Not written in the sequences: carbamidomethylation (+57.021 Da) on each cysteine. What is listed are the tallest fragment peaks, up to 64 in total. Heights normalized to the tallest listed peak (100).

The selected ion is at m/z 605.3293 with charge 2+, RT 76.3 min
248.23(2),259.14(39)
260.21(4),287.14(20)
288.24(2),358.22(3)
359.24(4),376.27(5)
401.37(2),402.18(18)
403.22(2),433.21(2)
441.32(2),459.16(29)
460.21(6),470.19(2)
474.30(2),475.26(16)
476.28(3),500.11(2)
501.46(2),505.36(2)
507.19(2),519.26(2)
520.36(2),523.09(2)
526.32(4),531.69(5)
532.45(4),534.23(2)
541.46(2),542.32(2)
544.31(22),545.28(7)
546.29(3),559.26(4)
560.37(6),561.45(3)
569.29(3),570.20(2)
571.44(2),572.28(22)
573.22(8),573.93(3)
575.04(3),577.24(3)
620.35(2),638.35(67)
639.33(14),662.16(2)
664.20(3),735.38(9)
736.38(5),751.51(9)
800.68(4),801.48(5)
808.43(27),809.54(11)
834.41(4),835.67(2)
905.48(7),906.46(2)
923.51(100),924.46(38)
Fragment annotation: 248.23 y2, 475.26 y4, 638.35 y5, 751.51 y6, 808.43 y7, 923.51 y8, 287.14 b2, 402.18 b3, 459.16 b4, 572.28 b5, 735.38 b6, 834.41 b7, 358.22 y3-H2O, 359.24 y3-NH3, 620.35 y5-H2O, 905.48 y8-H2O, 259.14 a2, 544.31 a5, 403.22 b3+i, 460.21 b4+i, 476.28 y4+i, 573.22 b5+i, 639.33 y5+i, 736.38 b6+i, 809.54 y7+i, 924.46 y8+i
Match: (+26.02)-FLDGIYVQTK
ID confidence: fairly high, 85%
Other candidates: another sequence or form (very low, 15%)
Calculated mass: 1208.6441 Da
Mass error: -0.1 ppm
Matched intensity: 81%
Backbone bonds with an ion: 7 of 9
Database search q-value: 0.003
Measured neutral mass: 1208.644 Da
Order not fixed by the main ion series: F1-L2, T9-K10

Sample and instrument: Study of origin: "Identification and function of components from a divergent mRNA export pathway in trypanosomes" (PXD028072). The sample was sourced from Trypanosoma cruzi Dm28c. Recorded for this sample: strain: Dm28c; treatment: pull-down bait TcSub2. Peptides were produced with trypsin as the protease. Instrument used: LTQ Orbitrap XL ETD. Fragment tolerance: 0.5 m/z.